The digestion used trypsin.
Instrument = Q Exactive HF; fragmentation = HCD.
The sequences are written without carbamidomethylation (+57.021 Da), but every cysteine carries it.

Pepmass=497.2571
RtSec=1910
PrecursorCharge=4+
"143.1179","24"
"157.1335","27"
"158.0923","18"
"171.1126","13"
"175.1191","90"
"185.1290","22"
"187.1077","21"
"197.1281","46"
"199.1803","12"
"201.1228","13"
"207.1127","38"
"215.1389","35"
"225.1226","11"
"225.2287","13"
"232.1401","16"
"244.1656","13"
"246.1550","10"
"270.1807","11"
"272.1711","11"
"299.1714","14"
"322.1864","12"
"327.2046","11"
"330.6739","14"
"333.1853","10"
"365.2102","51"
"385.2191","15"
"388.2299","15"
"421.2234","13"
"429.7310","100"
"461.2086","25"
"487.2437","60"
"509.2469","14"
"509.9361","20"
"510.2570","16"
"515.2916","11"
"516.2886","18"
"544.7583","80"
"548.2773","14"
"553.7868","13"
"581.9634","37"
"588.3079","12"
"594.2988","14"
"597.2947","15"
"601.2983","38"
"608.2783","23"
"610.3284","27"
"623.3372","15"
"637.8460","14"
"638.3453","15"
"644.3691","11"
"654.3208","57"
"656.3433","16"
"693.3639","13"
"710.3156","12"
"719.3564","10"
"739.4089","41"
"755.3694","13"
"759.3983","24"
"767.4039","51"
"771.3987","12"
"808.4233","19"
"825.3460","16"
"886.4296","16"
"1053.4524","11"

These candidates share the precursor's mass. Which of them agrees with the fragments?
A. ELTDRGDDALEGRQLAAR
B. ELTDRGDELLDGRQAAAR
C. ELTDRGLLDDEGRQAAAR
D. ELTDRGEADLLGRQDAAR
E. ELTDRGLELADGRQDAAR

The peptide is ELTDRGLLDDEGRQAAAR (C).

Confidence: firm
Fragment annotation:
* 143.1179 = internal GL-CO
* 158.0923 = y1-NH3+
* 171.1126 = internal GL
* 175.1191 = y1+
* 215.1389 = a2+
* 225.1226 = b2-H2O+
* 246.1550 = y2+
* 365.2102 = y7++
* 388.2299 = y4+
* 429.7310 = y8++
* 487.2437 = y9++
* 509.9361 = y14+++
* 516.2886 = y5+
* 544.7583 = y10++
* 548.2773 = y15+++
* 581.9634 = y16+++
* 597.2947 = b5-H2O+
* 601.2983 = y11++
* 654.3208 = b6-H2O+
* 767.4039 = b7-H2O+